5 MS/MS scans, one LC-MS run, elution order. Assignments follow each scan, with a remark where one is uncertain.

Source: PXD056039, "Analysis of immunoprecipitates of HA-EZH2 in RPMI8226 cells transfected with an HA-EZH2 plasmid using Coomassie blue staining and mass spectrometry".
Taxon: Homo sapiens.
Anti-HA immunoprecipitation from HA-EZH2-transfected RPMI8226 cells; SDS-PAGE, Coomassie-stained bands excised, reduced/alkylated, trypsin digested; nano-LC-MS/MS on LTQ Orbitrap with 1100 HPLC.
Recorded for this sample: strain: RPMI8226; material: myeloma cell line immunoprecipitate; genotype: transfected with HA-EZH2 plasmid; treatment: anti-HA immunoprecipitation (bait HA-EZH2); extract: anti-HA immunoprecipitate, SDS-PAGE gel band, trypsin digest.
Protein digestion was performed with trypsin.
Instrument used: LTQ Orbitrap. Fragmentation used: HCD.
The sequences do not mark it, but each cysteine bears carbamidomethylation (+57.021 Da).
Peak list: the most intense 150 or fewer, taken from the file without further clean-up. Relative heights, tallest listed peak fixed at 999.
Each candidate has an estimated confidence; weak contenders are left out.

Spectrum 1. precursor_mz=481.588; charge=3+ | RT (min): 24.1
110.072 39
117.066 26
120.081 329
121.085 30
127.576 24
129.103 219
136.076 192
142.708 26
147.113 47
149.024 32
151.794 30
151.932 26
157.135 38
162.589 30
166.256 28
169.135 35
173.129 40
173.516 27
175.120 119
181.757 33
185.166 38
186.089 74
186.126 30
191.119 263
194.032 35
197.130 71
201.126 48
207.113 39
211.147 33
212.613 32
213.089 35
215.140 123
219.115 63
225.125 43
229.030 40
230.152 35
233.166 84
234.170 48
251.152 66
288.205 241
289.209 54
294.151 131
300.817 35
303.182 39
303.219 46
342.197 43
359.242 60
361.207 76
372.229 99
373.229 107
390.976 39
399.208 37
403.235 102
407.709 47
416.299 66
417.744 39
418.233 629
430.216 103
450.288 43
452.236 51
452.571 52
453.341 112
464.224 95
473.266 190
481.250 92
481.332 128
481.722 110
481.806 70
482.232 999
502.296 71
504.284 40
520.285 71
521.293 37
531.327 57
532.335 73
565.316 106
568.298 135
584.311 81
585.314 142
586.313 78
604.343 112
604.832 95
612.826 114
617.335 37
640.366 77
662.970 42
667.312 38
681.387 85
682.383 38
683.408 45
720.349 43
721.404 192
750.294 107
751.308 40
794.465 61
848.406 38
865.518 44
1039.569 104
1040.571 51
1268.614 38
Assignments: y1 +R (175.120); y2 +Q (303.182); y4 +QH (568.298); y5 +L (681.387); y6 +L (794.465); y7 +A (865.518); y9 +SS (1039.569); y9++ (520.285); y10++ +Q (584.311); y11++ +G (612.826); b2 +AF (219.115); b12 (1268.614); a2 (191.119); immonium H (110.072); immonium F (120.081); immonium F 13C (121.085); y9 13C (1040.571)
Interpretation: AFGQSSALLQHQR
Probability: 99%
Mods: none
Calculated monoisotopic mass: 1441.7426 Da
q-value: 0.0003
Protein's organism: Homo sapiens
Stretches of unproven order: A1-F2, Q10-H11

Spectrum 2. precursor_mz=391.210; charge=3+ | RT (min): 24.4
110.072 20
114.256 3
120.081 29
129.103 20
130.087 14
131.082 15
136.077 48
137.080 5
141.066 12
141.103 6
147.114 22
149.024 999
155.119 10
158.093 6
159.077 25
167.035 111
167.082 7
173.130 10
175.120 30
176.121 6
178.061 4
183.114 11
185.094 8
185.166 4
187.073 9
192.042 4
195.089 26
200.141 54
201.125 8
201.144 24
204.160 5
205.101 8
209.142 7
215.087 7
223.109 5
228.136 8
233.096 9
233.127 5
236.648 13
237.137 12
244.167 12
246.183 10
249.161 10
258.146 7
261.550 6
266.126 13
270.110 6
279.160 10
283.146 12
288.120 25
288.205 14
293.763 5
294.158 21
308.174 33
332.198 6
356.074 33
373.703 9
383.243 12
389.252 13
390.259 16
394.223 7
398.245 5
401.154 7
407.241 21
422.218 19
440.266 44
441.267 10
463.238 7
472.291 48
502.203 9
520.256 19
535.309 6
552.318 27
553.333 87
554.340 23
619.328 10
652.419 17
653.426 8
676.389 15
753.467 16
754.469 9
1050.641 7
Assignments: y1 +K (147.114); y2 +V (246.183); y3 +H (383.243); y4 +G (440.266); y6 +VL (652.419); y7 +T (753.467); b2 +TG (159.077); b3 +E (288.120); y1-H2O (129.103); y1-NH3 (130.087); b2-H2O (141.066); b3-H2O (270.110); b4-H2O (401.154); b5-H2O (502.203); a2 (131.082); immonium H (110.072); y4 13C (441.267); y6 13C (653.426); y7 13C (754.469)
Interpretation: TGEMTVLGHVK
Probability: 90%
Mods: none
Calculated monoisotopic mass: 1170.6067 Da
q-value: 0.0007
Protein's organism: Homo sapiens
Stretches of unproven order: T1-G2, V6-L7

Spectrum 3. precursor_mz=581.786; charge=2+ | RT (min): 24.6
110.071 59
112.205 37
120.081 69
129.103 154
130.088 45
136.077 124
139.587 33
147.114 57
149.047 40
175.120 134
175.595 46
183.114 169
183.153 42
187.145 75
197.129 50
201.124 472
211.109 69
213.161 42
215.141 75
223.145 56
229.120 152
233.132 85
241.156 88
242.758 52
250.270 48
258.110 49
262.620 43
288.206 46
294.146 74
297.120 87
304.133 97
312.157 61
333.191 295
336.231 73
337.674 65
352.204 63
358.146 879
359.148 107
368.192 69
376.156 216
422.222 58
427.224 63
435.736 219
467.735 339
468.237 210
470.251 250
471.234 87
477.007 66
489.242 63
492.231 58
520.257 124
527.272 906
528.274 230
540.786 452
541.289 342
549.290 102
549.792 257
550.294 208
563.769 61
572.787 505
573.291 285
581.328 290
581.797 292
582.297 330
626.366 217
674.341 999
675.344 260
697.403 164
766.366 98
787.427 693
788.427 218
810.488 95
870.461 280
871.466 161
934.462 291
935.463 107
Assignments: y1 +R (175.120); y3 +GT (333.191); y4 +H (470.251); y5 +G (527.272); y6 +F (674.341); y6++ (337.674); y7 +L (787.427); y8 +M[Oxidation] (934.462); y8++ (467.735); b2 +EV (229.120); b3 +M[Oxidation] (376.156); b4 +L (489.242); y8-CH4SO (870.461); y8-CH4SO++ (435.736); b2-H2O (211.109); b3-CH4SO (312.157); b3-H2O (358.146); b4-H2O (471.234); a2 (201.124); precursor-CH4SO++ (549.792); precursor-H2O++ (572.787); immonium H (110.071); immonium F (120.081); b3-H2O 13C (359.148); y8++ 13C (468.237); y5 13C (528.274); precursor-CH4SO++ 13C (550.294); precursor-H2O++ 13C (573.291); y6 13C (675.344); y7 13C (788.427); y8-CH4SO 13C (871.466); y8 13C (935.463)
Interpretation: EVM[Oxidation]LFGHGTR
Probability: 99%
Mods: oxidation on M3
Calculated monoisotopic mass: 1161.5601 Da
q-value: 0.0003
Protein's organism: Homo sapiens
Stretches of unproven order: E1-V2, G8-T9

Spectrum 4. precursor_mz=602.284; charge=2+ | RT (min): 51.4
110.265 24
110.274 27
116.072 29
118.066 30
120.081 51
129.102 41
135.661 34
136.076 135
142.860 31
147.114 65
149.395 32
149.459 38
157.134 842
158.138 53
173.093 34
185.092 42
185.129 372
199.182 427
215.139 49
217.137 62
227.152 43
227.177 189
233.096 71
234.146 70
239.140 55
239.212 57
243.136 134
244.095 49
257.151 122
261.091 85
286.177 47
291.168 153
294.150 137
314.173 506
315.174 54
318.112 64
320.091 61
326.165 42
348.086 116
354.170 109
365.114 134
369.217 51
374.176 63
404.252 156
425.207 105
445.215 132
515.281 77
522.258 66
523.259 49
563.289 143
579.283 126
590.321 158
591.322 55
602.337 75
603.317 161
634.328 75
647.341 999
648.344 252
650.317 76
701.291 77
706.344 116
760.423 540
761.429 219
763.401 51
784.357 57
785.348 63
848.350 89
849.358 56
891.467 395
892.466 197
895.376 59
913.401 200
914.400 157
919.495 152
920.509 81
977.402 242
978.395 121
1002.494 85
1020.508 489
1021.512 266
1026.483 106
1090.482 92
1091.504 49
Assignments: y1 +K (147.114); y2 +M[Oxidation] (294.150); y5 +DYE (701.291); y6 +F (848.350); y7 +E (977.402); y8 +L (1090.482); b2 +IL (227.177); y1-H2O (129.102); y4-CH4SO (522.258); y6-CH4SO (784.357); y7-CH4SO (913.401); y8-CH4SO (1026.483); a2 (199.182); immonium F (120.081); immonium Y (136.076); y6 13C (849.358); y7-CH4SO 13C (914.400)
Interpretation: ILEFDYEM[Oxidation]K
Probability: 99%
Mods: oxidation on M8
Calculated monoisotopic mass: 1202.5529 Da
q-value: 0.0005
Protein's organism: Homo sapiens
Stretches of unproven order: D5-E7
Apparently also in the isolation window: AIEMLGGELGSK/2 at m/z 602.82, with b2 (185.129); y2 (234.146); y3 (291.168); b3 (314.173); y4 (404.252); b4 (445.215); y6 (590.321); y7 (647.341); y8 (760.423); y9 (891.467); y10 (1020.508)

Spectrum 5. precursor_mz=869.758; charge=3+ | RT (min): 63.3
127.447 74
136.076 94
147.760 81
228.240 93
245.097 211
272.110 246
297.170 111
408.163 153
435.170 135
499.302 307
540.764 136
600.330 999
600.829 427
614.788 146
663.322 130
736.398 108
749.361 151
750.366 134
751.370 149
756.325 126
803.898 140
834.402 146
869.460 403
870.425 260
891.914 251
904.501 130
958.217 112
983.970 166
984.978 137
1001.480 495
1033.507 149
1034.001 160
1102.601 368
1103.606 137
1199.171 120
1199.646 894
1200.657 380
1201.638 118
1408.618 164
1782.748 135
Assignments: y5 (499.302); y8 +YLE (904.501); y10 +PT (1102.601); y11 +P (1199.646); y11++ (600.330); y14++ +PM[Oxidation]Y (803.898); b9 (1001.480); b12 +PM[Oxidation]Y (1408.618); b10-H2O++ (540.764); int(PM[Oxidation]) (245.097); int(PM[Oxidation]Y) (408.163); immonium Y (136.076); y11++ 13C (600.829); y10 13C (1103.606); y11 13C (1200.657)
Interpretation: M[Oxidation]LDRDVGPTPM[Oxidation]YPPTYLEPGIGR
Probability: 60%